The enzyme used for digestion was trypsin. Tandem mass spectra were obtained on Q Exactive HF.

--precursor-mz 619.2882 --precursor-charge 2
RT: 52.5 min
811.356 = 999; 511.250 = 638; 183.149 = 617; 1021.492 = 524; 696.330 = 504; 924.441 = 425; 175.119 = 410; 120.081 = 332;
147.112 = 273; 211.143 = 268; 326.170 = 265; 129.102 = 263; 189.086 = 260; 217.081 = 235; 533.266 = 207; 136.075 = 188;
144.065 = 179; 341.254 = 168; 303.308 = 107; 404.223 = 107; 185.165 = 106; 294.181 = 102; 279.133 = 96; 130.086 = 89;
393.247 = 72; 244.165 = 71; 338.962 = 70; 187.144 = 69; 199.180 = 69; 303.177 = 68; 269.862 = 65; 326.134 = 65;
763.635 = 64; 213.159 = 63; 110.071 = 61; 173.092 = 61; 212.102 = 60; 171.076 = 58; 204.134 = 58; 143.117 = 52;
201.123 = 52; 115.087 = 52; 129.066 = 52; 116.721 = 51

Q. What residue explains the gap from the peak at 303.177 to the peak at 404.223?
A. Here the gap is 101.046, a match for threonine (T) with its residue mass of 101.048.

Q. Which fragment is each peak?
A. 175.119 is y1 +R; 303.177 is y2 +Q; 404.223 is y3 +T; 533.266 is y4 +E; 696.330 is y5 +Y; 811.356 is y6 +D; 924.441 is y7 +L; 1021.492 is y8 +P; 511.250 is y8^2; 217.081 is b2 +DT; 189.086 is a2; 183.149 is int. PL-CO; 211.143 is int. PL; 326.170 is int. PLD; 136.075 is imm Y

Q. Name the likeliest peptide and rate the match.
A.
#1 DTPLDYETQR (confidence 99%)

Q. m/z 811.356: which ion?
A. Ion y6 is the peak at m/z 811.356: the last 6 residues (DYETQR), charge 1+.